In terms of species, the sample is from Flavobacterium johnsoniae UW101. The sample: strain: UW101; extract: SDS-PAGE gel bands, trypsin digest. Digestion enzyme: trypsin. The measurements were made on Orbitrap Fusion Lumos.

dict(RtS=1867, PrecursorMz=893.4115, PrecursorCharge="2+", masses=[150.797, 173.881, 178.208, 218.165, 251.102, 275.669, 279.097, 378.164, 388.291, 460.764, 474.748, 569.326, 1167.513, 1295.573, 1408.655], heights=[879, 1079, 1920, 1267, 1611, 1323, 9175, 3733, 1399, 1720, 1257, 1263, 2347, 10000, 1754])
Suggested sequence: YDVLGADDQEM[Dioxidation]ELKK (30%)
Fragment matches:
| m/z | ion |
|---|---|
| 251.102 | a2 |
| 279.097 | b2 |
| 378.164 | b3 |
| 388.291 | y3 |
| 1167.513 | y9 |
| 1295.573 | y11 |
| 1408.655 | y12 |